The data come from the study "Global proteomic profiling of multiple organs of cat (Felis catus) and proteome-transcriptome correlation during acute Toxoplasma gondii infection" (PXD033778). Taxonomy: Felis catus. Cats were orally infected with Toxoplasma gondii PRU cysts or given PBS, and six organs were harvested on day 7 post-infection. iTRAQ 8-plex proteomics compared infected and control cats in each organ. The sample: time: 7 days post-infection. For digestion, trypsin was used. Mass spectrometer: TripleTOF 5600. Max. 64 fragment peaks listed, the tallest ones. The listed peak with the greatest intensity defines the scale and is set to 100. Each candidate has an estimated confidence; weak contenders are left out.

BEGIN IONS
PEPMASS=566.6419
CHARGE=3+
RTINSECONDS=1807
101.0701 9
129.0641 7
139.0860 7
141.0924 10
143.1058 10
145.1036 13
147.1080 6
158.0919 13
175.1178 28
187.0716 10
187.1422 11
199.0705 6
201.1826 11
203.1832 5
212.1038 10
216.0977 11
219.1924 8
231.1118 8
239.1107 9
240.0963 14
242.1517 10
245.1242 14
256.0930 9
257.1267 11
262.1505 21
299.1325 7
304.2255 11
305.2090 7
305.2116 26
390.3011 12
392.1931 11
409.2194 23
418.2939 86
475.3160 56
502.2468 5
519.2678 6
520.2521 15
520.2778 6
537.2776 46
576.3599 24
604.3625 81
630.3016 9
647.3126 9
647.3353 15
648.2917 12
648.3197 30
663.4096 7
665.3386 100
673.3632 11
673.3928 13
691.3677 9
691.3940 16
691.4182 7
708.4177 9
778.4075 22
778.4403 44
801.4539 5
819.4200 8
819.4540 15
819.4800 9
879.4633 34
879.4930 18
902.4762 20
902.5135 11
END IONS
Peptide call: [+304.2054]-LGESQTLQQFSR
Probability correct: 0.99
Molecular formula: C66[13C]7H120N21[15N]O24
Monoisotopic mass: 1696.9051 Da
Explained intensity: 69%
Neutral mass: 1696.904 Da
Order not shown by the fragments: none
Explained peaks:
m/z 665.3386: y5
m/z 418.2939: b1
m/z 604.3625: b3
m/z 475.3160: b2
m/z 537.2776: y4
m/z 879.4633: y7
m/z 648.3197: y5-NH3
m/z 175.1178: y1
m/z 305.2116: intact tag
m/z 576.3599: a3
m/z 409.2194: y3
m/z 778.4075: y6
m/z 262.1505: y2
m/z 902.4762: b6-H2O
m/z 691.3940: b4
m/z 819.4540: b5
m/z 520.2521: y4-NH3
m/z 647.3353: y5-H2O
m/z 245.1242: y2-NH3
m/z 673.3928: b4-H2O
m/z 158.0919: y1-NH3
m/z 390.3011: a1
m/z 216.0977: int. SQ
m/z 392.1931: y3-NH3
m/z 187.0716: int. GE
m/z 242.1517: int. LQ
m/z 101.0701: Imm-Q
m/z 519.2678: y4-H2O
m/z 801.4539: b5-H2O